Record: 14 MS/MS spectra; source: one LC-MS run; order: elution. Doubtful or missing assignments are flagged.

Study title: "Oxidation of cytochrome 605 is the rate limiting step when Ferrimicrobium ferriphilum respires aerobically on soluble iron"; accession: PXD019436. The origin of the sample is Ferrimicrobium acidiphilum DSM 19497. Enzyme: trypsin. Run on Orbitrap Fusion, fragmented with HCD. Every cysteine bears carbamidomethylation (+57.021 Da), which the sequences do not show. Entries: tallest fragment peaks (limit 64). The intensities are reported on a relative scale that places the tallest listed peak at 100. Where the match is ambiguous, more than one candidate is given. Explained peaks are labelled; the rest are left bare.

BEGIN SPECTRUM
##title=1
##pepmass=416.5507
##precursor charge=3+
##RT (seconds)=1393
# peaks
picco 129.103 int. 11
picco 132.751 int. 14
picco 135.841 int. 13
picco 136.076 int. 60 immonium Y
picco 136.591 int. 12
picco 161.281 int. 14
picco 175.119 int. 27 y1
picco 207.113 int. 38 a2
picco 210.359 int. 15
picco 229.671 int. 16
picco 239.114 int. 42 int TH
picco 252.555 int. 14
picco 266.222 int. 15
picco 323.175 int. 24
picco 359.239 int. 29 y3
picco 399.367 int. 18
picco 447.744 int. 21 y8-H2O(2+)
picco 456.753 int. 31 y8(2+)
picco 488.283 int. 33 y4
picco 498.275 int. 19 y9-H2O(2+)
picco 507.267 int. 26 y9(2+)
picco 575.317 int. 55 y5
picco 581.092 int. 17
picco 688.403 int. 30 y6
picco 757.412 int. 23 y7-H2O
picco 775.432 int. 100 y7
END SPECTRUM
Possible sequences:
1. AYTHSLSEALR, probability 99%
Molecular formula: C54H86N16O18

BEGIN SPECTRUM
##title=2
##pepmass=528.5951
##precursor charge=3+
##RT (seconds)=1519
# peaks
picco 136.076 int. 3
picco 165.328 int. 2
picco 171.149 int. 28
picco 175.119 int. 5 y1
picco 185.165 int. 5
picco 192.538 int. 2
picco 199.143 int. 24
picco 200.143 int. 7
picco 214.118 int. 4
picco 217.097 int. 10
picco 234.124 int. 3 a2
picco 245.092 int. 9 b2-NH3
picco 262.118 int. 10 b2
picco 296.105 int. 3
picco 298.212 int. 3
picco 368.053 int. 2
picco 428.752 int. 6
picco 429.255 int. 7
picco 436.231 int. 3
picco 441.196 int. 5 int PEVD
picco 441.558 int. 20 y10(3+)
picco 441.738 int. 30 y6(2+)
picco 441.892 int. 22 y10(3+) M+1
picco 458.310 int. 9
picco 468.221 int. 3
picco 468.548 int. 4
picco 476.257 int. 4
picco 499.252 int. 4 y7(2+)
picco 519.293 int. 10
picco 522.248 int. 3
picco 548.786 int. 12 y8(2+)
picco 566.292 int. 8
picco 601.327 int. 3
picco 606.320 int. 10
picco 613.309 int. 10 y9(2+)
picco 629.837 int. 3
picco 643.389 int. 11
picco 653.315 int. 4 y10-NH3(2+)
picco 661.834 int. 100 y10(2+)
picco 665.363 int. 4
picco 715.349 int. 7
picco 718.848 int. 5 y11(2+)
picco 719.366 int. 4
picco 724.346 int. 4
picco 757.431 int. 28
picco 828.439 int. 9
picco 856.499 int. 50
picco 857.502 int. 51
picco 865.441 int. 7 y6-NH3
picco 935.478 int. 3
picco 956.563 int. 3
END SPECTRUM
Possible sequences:
1. FNPEVDVRPHW[Dioxidation]R, probability 85%
Molecular formula: C71H102N22O20

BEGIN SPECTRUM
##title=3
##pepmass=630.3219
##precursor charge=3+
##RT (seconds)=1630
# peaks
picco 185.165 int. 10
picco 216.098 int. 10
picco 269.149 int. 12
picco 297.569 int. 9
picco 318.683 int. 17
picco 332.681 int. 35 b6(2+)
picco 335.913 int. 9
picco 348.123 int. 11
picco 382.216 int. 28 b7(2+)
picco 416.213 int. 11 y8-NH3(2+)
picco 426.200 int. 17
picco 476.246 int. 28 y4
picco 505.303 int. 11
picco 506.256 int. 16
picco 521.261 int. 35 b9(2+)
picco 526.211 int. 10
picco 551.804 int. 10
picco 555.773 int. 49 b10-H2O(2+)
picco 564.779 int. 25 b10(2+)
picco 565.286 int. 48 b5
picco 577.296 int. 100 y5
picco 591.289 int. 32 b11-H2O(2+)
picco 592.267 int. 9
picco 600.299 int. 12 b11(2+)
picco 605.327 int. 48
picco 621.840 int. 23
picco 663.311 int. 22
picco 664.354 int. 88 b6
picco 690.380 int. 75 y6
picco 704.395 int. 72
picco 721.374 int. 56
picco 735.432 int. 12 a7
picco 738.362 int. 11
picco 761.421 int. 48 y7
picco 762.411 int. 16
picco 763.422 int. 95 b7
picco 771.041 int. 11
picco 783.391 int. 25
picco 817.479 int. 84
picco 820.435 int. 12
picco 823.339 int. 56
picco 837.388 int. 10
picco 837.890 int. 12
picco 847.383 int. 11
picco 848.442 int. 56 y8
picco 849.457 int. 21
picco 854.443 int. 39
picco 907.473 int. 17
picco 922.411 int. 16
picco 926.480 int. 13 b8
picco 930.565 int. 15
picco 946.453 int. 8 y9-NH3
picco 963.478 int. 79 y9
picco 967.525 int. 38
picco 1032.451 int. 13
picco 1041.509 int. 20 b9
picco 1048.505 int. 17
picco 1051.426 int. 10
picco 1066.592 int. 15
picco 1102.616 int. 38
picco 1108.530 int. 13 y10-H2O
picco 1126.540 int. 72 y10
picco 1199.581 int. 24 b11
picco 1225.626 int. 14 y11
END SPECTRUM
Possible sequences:
1. [Formyl]-RHGSVVVYDSALTETAR, probability 70%

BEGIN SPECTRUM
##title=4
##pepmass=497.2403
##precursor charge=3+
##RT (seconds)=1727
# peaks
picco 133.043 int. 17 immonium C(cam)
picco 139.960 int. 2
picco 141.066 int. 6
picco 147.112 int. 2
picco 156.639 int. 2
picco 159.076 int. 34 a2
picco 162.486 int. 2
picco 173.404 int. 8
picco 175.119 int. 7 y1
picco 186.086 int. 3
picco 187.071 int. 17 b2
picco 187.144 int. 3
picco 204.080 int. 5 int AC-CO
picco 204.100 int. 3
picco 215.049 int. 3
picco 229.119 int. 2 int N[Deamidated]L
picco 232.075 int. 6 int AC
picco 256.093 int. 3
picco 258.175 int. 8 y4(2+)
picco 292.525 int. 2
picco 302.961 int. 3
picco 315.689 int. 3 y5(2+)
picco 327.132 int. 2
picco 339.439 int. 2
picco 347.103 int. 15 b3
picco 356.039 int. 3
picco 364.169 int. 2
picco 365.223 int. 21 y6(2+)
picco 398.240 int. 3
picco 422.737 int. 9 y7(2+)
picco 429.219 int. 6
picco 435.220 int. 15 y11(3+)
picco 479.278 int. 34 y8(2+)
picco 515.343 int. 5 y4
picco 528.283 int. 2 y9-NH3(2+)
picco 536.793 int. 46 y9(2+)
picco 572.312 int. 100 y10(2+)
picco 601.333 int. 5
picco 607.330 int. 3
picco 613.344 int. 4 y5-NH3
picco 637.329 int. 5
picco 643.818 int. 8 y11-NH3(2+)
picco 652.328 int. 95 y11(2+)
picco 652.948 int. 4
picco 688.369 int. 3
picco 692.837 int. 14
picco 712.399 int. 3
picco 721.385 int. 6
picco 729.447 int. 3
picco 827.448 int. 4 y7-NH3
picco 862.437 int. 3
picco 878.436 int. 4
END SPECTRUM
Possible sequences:
1. DACAN[Deamidated]LDVDALRR, probability 99%
Molecular formula: C59H100N20O23S

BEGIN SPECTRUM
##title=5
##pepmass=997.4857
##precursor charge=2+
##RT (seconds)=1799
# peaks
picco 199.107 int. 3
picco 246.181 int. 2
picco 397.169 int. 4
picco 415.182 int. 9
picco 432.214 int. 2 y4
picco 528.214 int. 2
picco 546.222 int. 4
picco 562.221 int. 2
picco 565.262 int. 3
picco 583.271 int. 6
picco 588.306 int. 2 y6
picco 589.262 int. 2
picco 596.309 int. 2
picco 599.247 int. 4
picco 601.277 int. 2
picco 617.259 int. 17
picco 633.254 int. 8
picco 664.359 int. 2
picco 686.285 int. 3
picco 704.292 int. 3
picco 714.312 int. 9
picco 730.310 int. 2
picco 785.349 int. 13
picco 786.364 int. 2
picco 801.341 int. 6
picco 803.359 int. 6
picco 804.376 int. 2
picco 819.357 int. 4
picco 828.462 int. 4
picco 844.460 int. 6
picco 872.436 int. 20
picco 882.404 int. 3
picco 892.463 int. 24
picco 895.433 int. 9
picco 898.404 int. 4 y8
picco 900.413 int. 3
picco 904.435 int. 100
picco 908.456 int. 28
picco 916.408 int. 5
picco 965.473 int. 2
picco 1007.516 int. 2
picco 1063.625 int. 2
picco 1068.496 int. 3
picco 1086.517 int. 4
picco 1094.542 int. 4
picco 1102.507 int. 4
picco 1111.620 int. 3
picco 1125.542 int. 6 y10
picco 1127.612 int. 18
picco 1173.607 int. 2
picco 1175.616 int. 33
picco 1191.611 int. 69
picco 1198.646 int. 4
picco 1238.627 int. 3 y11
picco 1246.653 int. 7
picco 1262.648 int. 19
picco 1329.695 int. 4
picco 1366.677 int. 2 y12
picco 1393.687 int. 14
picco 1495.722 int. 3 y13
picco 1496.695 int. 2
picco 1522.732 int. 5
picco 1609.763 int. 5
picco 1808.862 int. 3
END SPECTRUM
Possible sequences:
1. AIAGN[Deamidated]AEQLQVM[Oxidation]YGVAGER, probability 70%

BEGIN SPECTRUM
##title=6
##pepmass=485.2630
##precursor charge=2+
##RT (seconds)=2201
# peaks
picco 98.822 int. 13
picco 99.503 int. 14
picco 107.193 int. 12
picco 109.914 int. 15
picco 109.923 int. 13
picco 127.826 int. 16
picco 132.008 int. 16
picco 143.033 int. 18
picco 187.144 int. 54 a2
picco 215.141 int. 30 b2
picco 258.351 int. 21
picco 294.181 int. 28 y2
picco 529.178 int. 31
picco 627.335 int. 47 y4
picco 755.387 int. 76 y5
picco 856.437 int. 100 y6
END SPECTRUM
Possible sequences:
1. LTQWFFK, probability 98%
Molecular formula: C50H68N10O10

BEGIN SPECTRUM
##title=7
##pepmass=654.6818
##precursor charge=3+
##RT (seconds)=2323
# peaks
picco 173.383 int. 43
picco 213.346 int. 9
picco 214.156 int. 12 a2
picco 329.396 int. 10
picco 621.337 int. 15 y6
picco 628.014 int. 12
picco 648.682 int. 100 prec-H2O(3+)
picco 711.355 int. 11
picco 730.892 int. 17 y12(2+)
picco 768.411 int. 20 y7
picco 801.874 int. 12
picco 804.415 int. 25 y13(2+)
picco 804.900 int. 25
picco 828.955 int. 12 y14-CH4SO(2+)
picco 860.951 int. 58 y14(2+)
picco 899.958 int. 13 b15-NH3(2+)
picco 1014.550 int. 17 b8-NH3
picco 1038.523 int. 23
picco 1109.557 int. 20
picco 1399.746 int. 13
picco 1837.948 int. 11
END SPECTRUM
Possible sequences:
1. QILM[Oxidation]YRPLYFFGVGNK, probability 90%
Molecular formula: C94H140N22O22S

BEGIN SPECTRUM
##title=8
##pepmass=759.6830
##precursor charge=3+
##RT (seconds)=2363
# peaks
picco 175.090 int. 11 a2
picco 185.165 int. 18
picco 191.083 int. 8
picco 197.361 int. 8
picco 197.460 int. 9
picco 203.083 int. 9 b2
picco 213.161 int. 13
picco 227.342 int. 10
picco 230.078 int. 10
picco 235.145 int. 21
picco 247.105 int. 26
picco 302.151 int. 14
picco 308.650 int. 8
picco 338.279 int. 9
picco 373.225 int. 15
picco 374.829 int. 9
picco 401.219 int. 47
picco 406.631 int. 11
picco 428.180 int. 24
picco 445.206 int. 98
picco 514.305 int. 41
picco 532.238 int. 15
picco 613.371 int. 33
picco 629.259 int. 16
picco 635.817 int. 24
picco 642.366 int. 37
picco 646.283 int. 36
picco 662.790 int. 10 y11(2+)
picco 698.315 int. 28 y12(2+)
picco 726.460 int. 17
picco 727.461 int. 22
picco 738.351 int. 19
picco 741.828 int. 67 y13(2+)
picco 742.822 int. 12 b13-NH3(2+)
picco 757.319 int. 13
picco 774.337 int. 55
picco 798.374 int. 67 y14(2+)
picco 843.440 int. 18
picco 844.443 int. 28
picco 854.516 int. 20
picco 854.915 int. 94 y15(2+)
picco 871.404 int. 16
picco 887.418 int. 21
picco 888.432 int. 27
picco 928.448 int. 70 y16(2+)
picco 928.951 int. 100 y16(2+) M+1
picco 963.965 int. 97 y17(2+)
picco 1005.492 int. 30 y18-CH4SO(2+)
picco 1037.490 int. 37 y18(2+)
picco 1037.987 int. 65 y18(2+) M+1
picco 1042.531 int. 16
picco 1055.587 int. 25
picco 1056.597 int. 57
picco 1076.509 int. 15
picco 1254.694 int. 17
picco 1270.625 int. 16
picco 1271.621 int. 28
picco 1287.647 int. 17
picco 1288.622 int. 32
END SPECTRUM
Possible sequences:
1. AMM[Oxidation]AFLLSAYDRDEVGGEER at M+1, probability 90%
Molecular formula: C96H150N26O34S2

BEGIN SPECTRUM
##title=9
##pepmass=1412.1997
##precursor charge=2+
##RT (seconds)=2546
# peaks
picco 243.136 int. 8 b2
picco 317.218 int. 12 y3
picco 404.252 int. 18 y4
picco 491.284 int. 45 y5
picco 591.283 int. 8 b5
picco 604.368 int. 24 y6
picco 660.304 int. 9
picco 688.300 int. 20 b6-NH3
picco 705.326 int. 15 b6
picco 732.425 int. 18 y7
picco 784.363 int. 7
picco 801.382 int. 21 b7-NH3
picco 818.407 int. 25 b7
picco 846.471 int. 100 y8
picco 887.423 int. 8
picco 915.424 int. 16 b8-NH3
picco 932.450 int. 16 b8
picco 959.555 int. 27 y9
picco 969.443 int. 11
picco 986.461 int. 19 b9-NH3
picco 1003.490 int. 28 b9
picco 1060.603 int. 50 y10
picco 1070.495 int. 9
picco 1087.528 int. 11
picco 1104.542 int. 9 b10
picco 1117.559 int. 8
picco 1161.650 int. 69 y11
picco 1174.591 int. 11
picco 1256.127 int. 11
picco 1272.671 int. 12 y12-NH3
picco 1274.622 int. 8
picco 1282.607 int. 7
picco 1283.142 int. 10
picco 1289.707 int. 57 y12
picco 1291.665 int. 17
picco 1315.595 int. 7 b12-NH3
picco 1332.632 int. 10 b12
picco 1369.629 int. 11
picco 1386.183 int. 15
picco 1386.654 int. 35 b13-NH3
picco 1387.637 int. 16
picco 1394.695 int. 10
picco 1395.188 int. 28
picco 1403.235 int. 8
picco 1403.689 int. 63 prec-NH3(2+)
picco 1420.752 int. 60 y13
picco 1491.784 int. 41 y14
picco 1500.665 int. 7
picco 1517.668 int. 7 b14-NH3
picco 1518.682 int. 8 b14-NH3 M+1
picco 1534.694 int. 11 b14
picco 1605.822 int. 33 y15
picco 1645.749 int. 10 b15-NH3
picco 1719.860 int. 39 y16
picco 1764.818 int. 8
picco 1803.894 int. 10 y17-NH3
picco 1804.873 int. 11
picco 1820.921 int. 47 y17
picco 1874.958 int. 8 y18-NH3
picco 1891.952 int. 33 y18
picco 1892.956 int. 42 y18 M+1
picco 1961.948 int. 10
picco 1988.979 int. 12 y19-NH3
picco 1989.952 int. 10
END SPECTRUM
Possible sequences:
1. IEAYNNLNATNNAMQTTINQLSSGLK, probability 99%
Molecular formula: C118H195N35O43S

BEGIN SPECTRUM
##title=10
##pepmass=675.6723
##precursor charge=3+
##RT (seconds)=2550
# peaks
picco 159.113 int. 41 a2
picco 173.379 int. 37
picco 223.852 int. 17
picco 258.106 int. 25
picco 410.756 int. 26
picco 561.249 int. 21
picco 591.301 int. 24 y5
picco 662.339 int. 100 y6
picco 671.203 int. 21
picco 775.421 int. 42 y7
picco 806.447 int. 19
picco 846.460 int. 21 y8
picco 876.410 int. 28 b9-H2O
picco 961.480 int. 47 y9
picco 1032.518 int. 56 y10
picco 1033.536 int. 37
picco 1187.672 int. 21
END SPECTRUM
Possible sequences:
1. SVGSSESLFVADAIAQ[Deamidated]EVSK, probability 85%
Molecular formula: C87H141N21O34

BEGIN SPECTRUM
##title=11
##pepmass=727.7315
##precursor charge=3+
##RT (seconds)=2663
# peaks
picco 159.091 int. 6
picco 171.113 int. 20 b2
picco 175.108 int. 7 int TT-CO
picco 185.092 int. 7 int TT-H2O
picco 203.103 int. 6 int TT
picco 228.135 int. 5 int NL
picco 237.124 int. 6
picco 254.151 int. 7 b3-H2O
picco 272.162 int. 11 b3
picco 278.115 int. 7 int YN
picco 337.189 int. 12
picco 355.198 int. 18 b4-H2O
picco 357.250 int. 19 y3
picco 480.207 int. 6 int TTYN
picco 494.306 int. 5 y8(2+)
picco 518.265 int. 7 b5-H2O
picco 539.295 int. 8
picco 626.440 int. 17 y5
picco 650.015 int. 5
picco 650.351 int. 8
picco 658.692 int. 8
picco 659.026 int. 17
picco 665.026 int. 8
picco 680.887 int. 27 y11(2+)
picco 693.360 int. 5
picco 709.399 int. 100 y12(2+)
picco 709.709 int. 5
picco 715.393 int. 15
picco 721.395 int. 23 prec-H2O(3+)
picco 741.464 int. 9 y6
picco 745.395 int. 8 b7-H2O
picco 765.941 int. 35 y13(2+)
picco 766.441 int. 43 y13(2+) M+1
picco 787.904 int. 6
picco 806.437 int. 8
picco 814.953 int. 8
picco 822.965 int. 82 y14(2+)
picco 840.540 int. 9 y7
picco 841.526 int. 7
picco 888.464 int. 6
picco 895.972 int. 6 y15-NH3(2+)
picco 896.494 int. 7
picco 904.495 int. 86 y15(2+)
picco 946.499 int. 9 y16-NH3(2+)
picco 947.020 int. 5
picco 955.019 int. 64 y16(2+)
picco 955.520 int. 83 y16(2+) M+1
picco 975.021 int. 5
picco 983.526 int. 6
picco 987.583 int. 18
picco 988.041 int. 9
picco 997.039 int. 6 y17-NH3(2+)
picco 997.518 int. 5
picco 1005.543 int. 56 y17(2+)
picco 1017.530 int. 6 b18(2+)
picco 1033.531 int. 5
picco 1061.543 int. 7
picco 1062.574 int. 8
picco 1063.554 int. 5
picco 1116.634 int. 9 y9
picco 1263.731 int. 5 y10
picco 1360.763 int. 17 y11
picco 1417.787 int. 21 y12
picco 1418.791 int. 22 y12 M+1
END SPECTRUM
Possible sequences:
1. GLTTYNLGPFEFVDRLPLK at M+1, probability 99%
Molecular formula: C103H158N24O28

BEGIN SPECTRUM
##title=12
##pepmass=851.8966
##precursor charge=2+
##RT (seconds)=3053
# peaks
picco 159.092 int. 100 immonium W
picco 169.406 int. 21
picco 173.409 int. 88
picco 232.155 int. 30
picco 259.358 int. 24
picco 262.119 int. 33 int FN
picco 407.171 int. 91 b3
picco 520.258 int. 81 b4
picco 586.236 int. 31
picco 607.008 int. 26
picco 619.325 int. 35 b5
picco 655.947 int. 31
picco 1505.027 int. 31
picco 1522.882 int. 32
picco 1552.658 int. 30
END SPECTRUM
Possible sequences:
1. GYWLVSADGGVFNFGN, probability 60%

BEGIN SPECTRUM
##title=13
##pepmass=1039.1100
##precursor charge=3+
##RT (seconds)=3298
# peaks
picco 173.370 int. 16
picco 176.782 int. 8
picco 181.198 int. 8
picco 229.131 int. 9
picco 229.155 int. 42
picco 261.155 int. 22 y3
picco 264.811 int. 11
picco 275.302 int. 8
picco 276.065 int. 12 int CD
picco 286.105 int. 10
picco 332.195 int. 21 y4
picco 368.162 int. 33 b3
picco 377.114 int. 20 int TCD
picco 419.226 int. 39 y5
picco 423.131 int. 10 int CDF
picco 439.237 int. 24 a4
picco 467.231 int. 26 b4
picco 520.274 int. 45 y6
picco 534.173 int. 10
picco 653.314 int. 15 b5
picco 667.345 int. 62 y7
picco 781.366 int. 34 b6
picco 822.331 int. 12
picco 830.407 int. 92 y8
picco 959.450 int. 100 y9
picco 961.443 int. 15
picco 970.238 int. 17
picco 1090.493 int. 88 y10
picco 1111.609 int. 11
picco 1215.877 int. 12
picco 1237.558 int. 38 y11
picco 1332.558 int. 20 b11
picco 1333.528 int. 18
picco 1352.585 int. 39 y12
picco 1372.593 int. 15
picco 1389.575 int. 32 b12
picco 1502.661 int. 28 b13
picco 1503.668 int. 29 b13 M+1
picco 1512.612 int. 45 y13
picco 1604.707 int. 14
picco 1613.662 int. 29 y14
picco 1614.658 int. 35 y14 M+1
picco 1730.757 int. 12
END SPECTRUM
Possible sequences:
1. YGFVWQGN[Deamidated]SYEGLTCDFMEYFTSAGGK, probability 80%
2. YGFVWQ[Deamidated]GNSYEGLTCDFMEYFTSAGGK, probability 10%
Same sequence; the site is what is uncertain.

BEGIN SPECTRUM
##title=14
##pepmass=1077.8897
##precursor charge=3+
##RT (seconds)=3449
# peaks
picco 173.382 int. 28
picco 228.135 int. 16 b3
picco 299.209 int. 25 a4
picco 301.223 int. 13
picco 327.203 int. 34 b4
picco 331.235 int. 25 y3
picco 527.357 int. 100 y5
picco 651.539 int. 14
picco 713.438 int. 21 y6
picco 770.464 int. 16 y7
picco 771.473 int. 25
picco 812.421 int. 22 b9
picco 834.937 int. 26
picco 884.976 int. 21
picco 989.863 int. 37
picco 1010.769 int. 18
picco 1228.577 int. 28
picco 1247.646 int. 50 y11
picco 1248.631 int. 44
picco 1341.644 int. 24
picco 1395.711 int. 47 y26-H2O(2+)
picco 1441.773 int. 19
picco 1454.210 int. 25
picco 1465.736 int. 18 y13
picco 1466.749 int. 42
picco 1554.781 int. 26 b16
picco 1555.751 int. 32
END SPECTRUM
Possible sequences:
1. VAGVPGTTEVLQSADEIVAFGEQYGWPVAIK, probability 90%
Molecular formula: C148H227N35O46